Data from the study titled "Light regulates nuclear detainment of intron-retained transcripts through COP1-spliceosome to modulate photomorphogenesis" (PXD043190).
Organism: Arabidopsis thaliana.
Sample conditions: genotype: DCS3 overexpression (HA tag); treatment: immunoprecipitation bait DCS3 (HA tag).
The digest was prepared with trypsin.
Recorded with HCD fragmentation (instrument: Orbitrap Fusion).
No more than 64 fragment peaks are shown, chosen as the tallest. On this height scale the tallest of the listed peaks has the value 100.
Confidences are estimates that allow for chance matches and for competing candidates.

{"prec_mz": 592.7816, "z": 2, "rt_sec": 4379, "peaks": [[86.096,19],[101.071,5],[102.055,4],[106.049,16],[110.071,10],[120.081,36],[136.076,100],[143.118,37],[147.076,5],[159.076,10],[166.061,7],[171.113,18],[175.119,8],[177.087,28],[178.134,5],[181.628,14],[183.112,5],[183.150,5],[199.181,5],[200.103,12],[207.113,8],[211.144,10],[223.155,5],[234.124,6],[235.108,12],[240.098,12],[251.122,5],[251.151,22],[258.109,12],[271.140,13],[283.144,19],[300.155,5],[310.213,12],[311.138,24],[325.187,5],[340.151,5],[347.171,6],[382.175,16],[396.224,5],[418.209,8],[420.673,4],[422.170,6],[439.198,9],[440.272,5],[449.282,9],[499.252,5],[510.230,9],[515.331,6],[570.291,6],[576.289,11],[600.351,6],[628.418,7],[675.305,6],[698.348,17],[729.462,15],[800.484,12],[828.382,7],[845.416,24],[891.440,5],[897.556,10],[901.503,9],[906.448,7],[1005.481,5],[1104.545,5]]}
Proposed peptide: GIEQAAQFYAS
Est. probability: 0.99
Calculated monoisotopic mass: 1183.5510 Da
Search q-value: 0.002
Precursor neutral mass: 1183.549 Da
Cleavage: one end was not made by the enzyme
Order not fixed by the main ion series: G1-I2, Q4-A5
Fragment annotation: 86.096 (immonium L/I) | 101.071 (immonium Q) | 102.055 (immonium E) | 106.049 (y1) | 120.081 (immonium F) | 136.076 (immonium Y) | 143.118 (a2) | 159.076 (y2-H2O) | 171.113 (b2) | 177.087 (y2) | 200.103 (internal QA) | 207.113 (internal YA-CO) | 235.108 (internal YA) | 240.098 (internal EQ-H2O) | 258.109 (internal EQ) | 271.140 (internal QAA) | 283.144 (internal FY-CO) | 300.155 (b3) | 311.138 (internal FY) | 340.151 (y3) | 347.171 (internal AQF) | 382.175 (internal FYA) | 418.209 (internal AAQF) | 439.198 (internal QFY) | 499.252 (b5) | 570.291 (b6) | 698.348 (b7) | 828.382 (b8-NH3) | 845.416 (b8)